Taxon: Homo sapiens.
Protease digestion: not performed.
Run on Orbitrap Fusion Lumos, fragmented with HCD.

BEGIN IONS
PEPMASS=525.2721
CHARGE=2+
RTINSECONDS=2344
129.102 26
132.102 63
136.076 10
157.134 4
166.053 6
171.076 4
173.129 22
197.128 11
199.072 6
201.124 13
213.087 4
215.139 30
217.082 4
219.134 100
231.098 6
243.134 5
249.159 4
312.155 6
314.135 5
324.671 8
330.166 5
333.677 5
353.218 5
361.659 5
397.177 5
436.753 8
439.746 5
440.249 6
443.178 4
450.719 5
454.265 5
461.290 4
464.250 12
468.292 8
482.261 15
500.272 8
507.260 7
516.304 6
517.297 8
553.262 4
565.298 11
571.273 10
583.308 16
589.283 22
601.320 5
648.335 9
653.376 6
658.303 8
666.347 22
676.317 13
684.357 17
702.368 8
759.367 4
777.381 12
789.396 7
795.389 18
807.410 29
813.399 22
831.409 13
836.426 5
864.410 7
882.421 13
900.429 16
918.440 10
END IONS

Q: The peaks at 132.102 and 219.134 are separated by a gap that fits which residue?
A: The separation is 87.032, consistent with serine (S) at residue mass 87.032.

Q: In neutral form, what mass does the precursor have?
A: M = (m/z − 1.00728) × 2 = 1048.530 Da.

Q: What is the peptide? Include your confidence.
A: EIKETTESL 99%

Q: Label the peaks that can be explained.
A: 132.102 y1, 199.072 int(ES-H2O), 201.124 y2-H2O, 213.087 int(ET-H2O), 215.139 a2, 217.082 int(ES), 219.134 y2, 231.098 int(ET), 243.134 b2, 330.166 y3-H2O, 353.218 b3-H2O, 450.719 b8-H2O^2, 482.261 b4-H2O, 500.272 b4, 583.308 b5-H2O, 601.320 b5, 684.357 b6-H2O, 702.368 b6, 789.396 y7-H2O, 807.410 y7, 813.399 b7-H2O, 831.409 b7, 900.429 b8-H2O, 918.440 b8